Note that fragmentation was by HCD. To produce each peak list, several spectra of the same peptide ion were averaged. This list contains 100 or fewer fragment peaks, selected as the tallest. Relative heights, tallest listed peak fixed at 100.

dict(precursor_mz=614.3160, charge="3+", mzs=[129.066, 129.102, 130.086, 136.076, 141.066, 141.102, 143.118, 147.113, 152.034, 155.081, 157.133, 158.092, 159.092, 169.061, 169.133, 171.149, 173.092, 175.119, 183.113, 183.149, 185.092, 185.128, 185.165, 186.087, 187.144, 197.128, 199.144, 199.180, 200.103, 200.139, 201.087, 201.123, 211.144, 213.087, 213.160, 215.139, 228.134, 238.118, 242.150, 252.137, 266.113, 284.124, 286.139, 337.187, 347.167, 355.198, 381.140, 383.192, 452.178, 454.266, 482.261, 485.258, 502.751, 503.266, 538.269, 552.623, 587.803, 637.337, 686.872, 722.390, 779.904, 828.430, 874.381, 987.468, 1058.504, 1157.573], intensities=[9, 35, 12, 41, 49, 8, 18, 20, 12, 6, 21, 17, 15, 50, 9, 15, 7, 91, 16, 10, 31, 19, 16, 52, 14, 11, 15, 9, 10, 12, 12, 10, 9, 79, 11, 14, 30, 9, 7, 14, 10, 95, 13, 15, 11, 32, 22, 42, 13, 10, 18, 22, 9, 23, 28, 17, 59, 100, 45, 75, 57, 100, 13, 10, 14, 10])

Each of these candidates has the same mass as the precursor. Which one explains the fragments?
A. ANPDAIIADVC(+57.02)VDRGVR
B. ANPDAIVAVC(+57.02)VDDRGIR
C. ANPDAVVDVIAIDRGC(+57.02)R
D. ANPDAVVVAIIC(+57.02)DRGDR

Answer: D
The b and y ions that match come to 7 for A, 6 for B, 8 for C and 13 for D.

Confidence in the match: 0.99
Labelled peaks:
157.13 → internal-AI-28
158.09 → a2
169.06 → b2-17
171.15 → internal-VV-28
175.12 → y1
185.09 → internal-PD-28
185.13 → internal-AI
186.09 → b2
199.14 → internal-VV
213.09 → internal-PD
252.14 → y4^2
266.11 → b3-17
284.12 → internal-PDA
286.14 → internal-DAV
347.17 → y3
381.14 → b4-17
383.19 → internal-PDAV
452.18 → b5-17
482.26 → internal-PDAVV
485.26 → y4-18
502.75 → y8^2
503.27 → y4
538.27 → y9^2
552.62 → y15^3
587.80 → y10^2
637.34 → y11^2
686.87 → y12^2
722.39 → y13^2
779.90 → y14^2
828.43 → y15^2
874.38 → y7-17
987.47 → y8-17
1058.50 → y9-17
1157.57 → y10-17